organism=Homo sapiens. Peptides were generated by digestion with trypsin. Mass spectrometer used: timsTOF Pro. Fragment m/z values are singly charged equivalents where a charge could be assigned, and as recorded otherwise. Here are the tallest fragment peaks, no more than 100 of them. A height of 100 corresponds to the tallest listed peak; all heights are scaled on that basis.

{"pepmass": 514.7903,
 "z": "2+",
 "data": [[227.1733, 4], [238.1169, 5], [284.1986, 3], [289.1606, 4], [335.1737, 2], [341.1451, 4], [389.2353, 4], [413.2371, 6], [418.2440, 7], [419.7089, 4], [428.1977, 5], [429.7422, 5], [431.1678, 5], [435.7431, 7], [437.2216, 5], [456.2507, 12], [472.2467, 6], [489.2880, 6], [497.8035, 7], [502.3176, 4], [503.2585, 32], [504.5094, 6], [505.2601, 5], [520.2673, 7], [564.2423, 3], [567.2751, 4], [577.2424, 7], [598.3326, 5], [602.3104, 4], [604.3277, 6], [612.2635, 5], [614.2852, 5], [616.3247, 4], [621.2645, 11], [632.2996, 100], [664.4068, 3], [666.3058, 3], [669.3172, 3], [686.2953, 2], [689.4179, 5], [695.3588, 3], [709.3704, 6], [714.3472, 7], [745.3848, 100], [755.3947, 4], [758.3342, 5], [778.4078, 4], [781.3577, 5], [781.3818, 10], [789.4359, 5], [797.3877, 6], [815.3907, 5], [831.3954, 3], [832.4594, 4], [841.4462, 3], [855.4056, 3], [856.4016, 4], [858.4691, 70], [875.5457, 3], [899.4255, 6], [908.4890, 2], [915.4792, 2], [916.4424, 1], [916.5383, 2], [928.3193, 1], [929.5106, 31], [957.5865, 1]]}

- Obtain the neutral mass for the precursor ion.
  Result 1027.566 Da; calc: (m/z − 1.00728) × 2.

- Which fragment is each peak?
  284.1986  b3+
289.1606  y2+
429.7422  y7++
456.2507  y8-H2O++
503.2585  y4+
614.2852  y5-H2O+
632.2996  y5+
745.3848  y6+
841.4462  y7-NH3+
858.4691  y7+
929.5106  y8+

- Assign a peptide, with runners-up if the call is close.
  VALLEDVNR
Match confidence: confident, 99%

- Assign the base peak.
  m/z 745.3848 is identified as y6+, representing the last 6 residues (LEDVNR), charge 1+.

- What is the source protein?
  Unconventional myosin-IXb (MYO9B, Q13459), residues 1832 to 1840.

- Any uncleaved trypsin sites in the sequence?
  There are none.

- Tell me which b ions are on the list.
  b3.